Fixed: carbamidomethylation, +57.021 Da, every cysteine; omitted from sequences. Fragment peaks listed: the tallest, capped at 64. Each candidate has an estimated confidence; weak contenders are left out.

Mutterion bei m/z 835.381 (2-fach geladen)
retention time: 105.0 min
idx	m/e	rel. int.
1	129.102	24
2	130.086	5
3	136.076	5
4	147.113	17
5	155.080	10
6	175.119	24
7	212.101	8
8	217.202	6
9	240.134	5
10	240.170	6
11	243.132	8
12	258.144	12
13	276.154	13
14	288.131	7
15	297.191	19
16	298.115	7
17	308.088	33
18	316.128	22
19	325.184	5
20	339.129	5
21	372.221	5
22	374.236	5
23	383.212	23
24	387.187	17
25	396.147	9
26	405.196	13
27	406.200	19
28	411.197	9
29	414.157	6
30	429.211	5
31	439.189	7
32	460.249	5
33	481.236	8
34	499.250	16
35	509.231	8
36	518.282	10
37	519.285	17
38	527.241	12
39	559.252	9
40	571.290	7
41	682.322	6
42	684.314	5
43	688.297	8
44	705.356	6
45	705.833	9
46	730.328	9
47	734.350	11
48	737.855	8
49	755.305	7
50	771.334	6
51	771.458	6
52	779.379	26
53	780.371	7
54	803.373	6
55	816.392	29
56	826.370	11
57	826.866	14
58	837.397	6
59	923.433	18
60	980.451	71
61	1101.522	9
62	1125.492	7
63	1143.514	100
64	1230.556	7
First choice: SDGPGIYGSGPPSDAHR
Est. probability: 0.99
PTMs: none | Molecular formula: C70H104N22O26 | Calculated mass: 1668.7492 Da | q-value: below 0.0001
Interpreted peaks: 136.076: Y immonium | 155.080: GP internal | 175.119: y1 | 212.101: GPG internal | 325.184: GPGI internal | 339.129: b4-H2O | 383.212: y3 | 396.147: b5-H2O | 414.157: b5 | 499.250: a6 | 509.231: b6-H2O | 527.241: b6 | 682.322: y6 | 705.833: y14++ | 734.350: y15++ | 779.379: y7 | 826.370: precursor-H2O++ | 826.866: precursor-NH3++ | 923.433: y9 | 980.451: y10 | 1125.492: y11-H2O | 1143.514: y11

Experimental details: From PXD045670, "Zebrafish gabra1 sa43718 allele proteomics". Species sampled: Danio rerio. The sample: material: whole brain homogenate. The proteins were cleaved with trypsin. Acquisition was done on Q Exactive.